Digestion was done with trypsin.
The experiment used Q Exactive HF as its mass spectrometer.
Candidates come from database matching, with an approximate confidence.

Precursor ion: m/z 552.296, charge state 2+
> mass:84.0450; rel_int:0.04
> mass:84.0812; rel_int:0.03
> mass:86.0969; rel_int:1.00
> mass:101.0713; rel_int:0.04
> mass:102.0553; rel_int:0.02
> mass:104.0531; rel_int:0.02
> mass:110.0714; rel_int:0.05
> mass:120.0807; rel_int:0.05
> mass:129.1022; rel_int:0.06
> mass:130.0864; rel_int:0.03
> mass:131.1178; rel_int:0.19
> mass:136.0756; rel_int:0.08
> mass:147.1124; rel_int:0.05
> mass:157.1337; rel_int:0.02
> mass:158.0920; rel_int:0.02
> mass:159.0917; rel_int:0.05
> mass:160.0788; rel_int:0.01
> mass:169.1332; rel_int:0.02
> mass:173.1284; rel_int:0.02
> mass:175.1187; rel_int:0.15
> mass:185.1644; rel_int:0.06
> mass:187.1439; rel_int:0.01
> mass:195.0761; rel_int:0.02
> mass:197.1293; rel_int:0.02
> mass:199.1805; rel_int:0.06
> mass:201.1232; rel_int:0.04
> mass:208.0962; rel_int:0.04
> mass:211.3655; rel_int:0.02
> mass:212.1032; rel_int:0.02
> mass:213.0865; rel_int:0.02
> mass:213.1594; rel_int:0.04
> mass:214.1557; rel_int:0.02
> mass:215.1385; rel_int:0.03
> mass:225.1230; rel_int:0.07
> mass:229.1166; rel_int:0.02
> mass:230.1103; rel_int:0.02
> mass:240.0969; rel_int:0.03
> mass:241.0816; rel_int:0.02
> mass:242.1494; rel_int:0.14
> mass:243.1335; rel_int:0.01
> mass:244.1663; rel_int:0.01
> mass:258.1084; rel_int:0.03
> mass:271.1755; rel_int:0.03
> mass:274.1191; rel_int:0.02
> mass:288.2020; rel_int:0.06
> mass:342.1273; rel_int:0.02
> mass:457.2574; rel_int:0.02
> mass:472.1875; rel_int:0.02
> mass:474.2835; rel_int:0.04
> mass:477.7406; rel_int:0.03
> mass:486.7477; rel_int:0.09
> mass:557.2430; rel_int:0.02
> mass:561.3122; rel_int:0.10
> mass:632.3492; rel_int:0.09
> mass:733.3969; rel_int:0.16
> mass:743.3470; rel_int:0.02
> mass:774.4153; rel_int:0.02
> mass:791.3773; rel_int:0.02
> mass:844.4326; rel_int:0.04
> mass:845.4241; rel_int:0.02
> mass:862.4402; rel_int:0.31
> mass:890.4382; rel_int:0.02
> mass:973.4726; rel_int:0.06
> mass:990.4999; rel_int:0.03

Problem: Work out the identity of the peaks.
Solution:
175.1187 y1
288.2020 y2
474.2835 y3
561.3122 y4
632.3492 y5
733.3969 y6
862.4402 y7
990.4999 y8
242.1494 b2
158.0920 y1-NH3
271.1755 y2-NH3
457.2574 y3-NH3
844.4326 y7-H2O
973.4726 y8-NH3
486.7477 y8-H2O^2
225.1230 b2-NH3
214.1557 a2
240.0969 int(QE-H2O)
258.1084 int(QE)
274.1191 int(SW)
84.0450 imm(E-H2O)
86.0969 imm(L/I)
101.0713 imm(Q)
102.0553 imm(E)
159.0917 imm(W)

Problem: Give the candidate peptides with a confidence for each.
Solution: IQETASWLR
Estimated probability: 99%
Not ruled out: none in contention

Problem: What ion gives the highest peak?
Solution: Peak at m/z 86.0969, assigned imm(L/I): the immonium ion of leucine or isoleucine.

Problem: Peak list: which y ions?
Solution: y1, y2, y3, y4, y5, y6, y7 and y8.

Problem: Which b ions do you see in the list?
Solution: b2.